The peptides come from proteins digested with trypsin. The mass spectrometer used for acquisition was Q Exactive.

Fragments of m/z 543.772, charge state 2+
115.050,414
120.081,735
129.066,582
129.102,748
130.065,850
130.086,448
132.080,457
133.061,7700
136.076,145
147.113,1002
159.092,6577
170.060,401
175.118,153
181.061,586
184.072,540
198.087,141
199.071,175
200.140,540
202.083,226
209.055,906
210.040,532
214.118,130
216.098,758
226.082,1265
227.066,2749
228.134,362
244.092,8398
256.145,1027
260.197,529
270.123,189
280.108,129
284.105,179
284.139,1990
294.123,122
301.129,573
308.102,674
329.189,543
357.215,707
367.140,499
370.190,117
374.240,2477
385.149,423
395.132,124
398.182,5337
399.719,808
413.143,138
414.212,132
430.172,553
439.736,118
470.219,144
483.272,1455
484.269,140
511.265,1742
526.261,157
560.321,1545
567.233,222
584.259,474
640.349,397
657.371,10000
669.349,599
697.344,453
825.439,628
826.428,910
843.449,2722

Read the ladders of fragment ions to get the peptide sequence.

With a charge of 2+, the precursor at m/z 543.772 amounts to 1085.529 Da as a neutral molecule.

y ions, from the C-terminus, starting at water plus a proton (19.018):
y1 147.113: +128.095 = K
y2 260.197: +113.084 = L/I
y3 374.240: +114.043 = N
y4 560.321: +186.081 = W
y5 657.371: +97.050 = P
y6 843.449: +186.078 = W
Subtracting the last y ion from MH+: 243.09 = a gap consistent with D + Q, or E + N, or G + W

The b series is read from the N-terminus and starts from a proton (1.007):
b2 244.092: +243.085 = a gap consistent with D + Q, or E + N, or G + W
b3 430.172: +186.080 = W

Together the steps give (243.085 Da)WPWNLK, with each open stretch written as its mass. L = Leu or Ile.

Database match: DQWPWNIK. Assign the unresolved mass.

DQ weighs 243.086, for the gap of 243.085.
Its calculated mass is 1085.529 Da, and the precursor gives 1085.529.

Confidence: almost certain, 99%
Peak assignments:
  129.10 y1-H2O
  130.09 y1-NH3
  147.11 y1
  159.09 imm W
  200.14 internal NI-CO
  216.10 a2
  226.08 b2-H2O
  227.07 b2-NH3
  228.13 internal NI
  244.09 b2
  256.15 internal WP-CO
  260.20 y2
  284.14 internal WP
  301.13 internal WN
  329.19 y5 2+
  357.22 y3-NH3
  374.24 y3
  398.18 internal PWN
  413.14 b3-NH3
  414.21 internal WNI
  430.17 b3
  470.22 internal WPW
  511.27 internal PWNI
  560.32 y4
  584.26 internal WPWN
  640.35 y5-NH3
  657.37 y5
  826.43 y6-NH3
  843.45 y6